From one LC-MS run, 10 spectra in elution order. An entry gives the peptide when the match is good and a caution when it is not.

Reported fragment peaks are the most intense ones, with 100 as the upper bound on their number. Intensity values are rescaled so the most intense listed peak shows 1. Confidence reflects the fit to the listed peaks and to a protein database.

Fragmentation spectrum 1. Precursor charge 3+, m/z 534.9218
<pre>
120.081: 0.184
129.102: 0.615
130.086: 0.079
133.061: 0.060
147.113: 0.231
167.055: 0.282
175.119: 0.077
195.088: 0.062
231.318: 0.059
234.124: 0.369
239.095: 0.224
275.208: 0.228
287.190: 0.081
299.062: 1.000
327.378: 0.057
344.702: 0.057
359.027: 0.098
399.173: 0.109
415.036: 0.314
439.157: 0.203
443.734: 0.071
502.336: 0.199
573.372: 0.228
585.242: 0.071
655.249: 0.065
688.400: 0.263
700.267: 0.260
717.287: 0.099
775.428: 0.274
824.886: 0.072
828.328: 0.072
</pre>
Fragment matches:
y1 +K	147.113
y2 +K	275.208
y4 +NL	502.336
y5 +A	573.372
y5(2+)	287.190
y6 +D	688.400
y6(2+)	344.702
y7 +S	775.428
b3 +[Carbamidomethyl]-GFH	399.173
b5 +GE	585.242
b6 +D	700.267
b7 +Q	828.328
y1-H2O	129.102
y1-NH3	130.086
y8-NH3(2+)	443.734
a2	234.124
int(HG)	195.088
int(HGED)	439.157
imm F	120.081
Proposed sequence: [Carbamidomethyl]-GFHGEDQSDANLKK [weak, 60%]; alternatively GFH[Carbamidomethyl]GEDQSDANLKK [very weak, 10%]

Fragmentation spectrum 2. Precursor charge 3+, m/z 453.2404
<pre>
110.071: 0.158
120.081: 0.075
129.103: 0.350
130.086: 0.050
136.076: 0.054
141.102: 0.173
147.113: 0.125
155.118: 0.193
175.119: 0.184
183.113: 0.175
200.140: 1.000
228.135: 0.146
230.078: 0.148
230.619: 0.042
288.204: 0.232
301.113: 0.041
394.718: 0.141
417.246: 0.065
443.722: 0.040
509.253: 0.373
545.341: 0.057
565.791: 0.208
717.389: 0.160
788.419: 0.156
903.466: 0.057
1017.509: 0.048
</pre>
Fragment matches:
y1 +R	175.119
y2 +I	288.204
y3 +E	417.246
y4 +K	545.341
y6 +GD	717.389
y7 +A	788.419
y7(2+)	394.718
y9(2+) +NN[Deamidated]	509.253
y10(2+) +L	565.791
b2 +NI	228.135
y8-NH3(2+)	443.722
a2	200.140
int(NN[Deamidated])	230.078
int(NN[Deamidated]A)	301.113
Proposed sequence: NILNN[Deamidated]AGDKEIR [strong, 85%]; alternatively NILN[Deamidated]NAGDKEIR [very weak, 10%]
Modified residues: deamidation on N5
Formula: C56H96N18O21
Matched intensity: 66%
Organism: Caenorhabditis elegans

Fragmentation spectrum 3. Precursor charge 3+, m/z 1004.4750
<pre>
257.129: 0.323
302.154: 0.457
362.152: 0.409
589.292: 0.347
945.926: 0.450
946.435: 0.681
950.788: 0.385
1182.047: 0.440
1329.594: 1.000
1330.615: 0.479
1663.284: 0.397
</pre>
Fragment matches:
y6	589.292
y9 +NQD	946.435
y14	1329.594
y19(2+)	945.926
y23(2+)	1182.047
b3 +AVM	302.154
Proposed sequence: AVMFTVEITEPHQQAP[Oxidation]GAAANQDAADNAK [very weak, 35%]

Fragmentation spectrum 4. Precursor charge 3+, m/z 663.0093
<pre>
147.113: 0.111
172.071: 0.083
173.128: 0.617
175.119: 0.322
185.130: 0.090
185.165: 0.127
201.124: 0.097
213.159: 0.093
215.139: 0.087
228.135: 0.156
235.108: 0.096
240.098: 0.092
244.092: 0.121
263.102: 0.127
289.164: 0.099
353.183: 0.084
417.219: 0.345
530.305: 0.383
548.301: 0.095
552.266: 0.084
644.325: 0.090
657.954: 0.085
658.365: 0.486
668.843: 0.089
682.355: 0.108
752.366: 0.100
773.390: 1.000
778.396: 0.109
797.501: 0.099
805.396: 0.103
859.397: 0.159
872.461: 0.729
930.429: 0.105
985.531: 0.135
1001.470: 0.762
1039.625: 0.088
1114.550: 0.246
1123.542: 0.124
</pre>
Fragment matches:
y1 +R	175.119
y2 +N	289.164
y3 +Q	417.219
y4 +L	530.305
y5 +Q	658.365
y6 +D	773.390
y7 +V	872.461
y8 +L	985.531
b7	859.397
b8 +A	930.429
b9 +A	1001.470
b10 +L	1114.550
int(AL)	185.130
int(LV-CO)	185.165
int(LV)	213.159
int(IN)	228.135
int(DQ)	244.092
Proposed sequence: KMEQINDAALVDQLQNR via the M+1 peak [very strong, 99%]
Modified residues: none
Formula: C82H140N26O29S
Matched intensity: 68%
Organism: Caenorhabditis elegans

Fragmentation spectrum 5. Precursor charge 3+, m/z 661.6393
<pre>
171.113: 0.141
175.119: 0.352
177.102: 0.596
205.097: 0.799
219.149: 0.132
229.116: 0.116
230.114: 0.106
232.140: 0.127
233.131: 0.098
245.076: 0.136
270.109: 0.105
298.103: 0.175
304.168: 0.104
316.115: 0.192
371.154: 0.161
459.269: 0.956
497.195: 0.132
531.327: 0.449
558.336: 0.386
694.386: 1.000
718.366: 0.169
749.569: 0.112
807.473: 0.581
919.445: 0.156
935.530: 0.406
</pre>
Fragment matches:
y1 +R	175.119
y4 +GNI	459.269
y5 +V	558.336
y6 +C[Carbamidomethyl]	718.366
y8 +SN	919.445
b2 +GF	205.097
b3 +V	304.168
a2	177.102
int(PTGN[Deamidated])	371.154
Proposed sequence: GFVPTGN[Deamidated]GAFDSNC[Carbamidomethyl]VGNIR [strong, 90%]
Modified residues: deamidation on N7 and carbamidomethylation on C14
Formula: C84H127N25O29S
Matched intensity: 48%
Organism: Caenorhabditis elegans

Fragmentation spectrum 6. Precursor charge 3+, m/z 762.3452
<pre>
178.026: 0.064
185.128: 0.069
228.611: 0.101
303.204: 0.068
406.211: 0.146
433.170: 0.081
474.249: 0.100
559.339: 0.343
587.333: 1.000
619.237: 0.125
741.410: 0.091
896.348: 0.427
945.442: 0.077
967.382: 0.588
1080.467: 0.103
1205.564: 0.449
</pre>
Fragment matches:
y3 +C[Carbamidomethyl]VK	406.211
y7	896.348
y8 +A	967.382
y9 +I	1080.467
b4	474.249
b5 +I	587.333
b7 +PG	741.410
b11	1205.564
a5	559.339
int(IA)	185.128
int(PGYD)	433.170
int(PGYDGE)	619.237
Proposed sequence: RVSMIPGYDGEIADEDMC[Carbamidomethyl]VK [strong, 90%]
Modified residues: carbamidomethylation on C18
Formula: C95H153N25O34S3
Matched intensity: 92%
Organism: Caenorhabditis elegans
Cleavage: one end was not made by the enzyme

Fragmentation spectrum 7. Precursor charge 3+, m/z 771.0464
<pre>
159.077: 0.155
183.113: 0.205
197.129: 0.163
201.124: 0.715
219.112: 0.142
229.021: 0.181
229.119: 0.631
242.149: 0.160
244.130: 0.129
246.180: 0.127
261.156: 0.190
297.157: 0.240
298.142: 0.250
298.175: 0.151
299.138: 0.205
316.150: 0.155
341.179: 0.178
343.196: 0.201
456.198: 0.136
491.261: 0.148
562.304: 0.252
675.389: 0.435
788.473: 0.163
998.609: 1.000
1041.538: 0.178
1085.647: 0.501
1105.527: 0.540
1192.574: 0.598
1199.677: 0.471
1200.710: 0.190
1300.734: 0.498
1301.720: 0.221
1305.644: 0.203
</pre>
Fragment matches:
y2 +VK	246.180
y9	1105.527
y10 +S	1192.574
y11 +I	1305.644
b2 +LD	229.119
b3 +S	316.150
y9-CH4SO	1041.538
b3-H2O	298.142
a2	201.124
int(GSV)	244.130
int(ISP)	298.175
Proposed sequence: LDSASAFAGSVISPHYDSLM[Oxidation]VK [very weak, 30%]; alternatively LDSASAFAGSVISP[Oxidation]HYDSLMVK [very weak, 5%]

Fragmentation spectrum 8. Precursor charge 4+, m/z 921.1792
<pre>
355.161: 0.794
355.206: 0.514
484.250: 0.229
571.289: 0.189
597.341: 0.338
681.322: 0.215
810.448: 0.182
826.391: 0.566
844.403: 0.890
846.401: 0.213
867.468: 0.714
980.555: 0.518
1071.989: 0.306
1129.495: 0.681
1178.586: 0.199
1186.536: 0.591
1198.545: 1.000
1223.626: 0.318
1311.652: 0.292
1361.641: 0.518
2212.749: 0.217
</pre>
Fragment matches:
y3 +HAK	355.206
y4 +E	484.250
y5 +L	597.341
y7 +NV	810.448
y8 +G	867.468
y9 +I	980.555
y12 +GGE	1223.626
y20(2+)	1071.989
y21(2+) +D	1129.495
b7	844.403
b10 +PQE	1198.545
b11 +I	1311.652
b7-H2O	826.391
int(PQE)	355.161
int(PMTQL)	571.289
Proposed sequence: WPMTQLSPQEIIDC[Carbamidomethyl]N[Deamidated]GKGNC[Carbamidomethyl]QGGEIGNVLEHAK [moderate, 75%]; alternatively WPMTQLSPQEIIDC[Carbamidomethyl]NGKGN[Deamidated]C[Carbamidomethyl]QGGEIGNVLEHAK [very weak, 10%]
Organism: Caenorhabditis elegans

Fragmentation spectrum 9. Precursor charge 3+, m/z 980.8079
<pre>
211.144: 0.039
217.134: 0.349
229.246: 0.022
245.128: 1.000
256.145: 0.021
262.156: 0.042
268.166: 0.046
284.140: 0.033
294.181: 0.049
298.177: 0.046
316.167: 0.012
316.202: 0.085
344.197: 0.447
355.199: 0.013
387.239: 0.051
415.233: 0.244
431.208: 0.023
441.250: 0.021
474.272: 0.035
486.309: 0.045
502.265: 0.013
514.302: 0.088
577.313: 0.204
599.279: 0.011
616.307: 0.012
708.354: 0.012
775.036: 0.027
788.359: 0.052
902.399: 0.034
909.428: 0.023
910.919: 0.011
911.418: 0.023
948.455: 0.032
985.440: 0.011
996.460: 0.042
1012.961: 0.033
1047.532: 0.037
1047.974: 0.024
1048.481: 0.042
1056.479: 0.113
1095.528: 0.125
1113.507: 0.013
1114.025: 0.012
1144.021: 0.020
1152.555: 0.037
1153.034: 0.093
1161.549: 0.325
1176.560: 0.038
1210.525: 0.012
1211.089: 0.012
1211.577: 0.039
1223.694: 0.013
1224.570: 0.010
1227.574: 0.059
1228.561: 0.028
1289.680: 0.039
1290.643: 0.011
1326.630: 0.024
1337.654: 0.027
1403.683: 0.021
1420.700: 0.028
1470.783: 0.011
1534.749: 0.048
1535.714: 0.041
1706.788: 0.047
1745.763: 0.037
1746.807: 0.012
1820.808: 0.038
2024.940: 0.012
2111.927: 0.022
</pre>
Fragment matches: none
Proposed sequence: none found

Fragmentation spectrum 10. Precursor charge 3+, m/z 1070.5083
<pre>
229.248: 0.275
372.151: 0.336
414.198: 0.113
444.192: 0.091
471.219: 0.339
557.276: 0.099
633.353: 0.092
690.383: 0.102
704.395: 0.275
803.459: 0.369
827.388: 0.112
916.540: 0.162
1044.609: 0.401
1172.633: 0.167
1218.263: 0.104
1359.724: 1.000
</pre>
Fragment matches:
y6	633.353
y7 +A	704.395
y8 +V	803.459
y9 +I	916.540
y11 +GA	1044.609
y14 +PSM	1359.724
b4	372.151
b5 +V	471.219
b9	827.388
int(TSQP)	414.198
int(QPSM)	444.192
int(PSMGAI)	557.276
Proposed sequence: [Carbamidomethyl]-AGADVVDAAVDSMSGMTSQPSMGAIVASLQGTK [very weak, 30%]; alternatively AGAD[Carbamidomethyl]VVDAAVDSMSGMTSQPSMGAIVASLQGTK [very weak, 5%]

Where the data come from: The material is from Caenorhabditis elegans. The study asks how C. elegans encodes a learned salt concentration, and seeks neuronal targets of the kinase PKC-1. Neuron-specific proteins were biotinylated by pan-neuronal TurboID and enriched with streptavidin. Total and phosphopeptide profiles were then compared between pkc-1 loss-of-function mutants and worms expressing gain-of-function pkc-1 pan-neuronally, in triplicate. Recorded for this sample: material: whole animals, neuronal proteins labelled by TurboID; genotype: pan-neuronal pkc-1(A160E) gain of function; pan-neuronal TurboID; time: young adult; extract: streptavidin-enriched proteins, total peptides. Enzymatic digestion was performed using trypsin. Fragmentation was carried out by HCD, with Q Exactive HF as the instrument.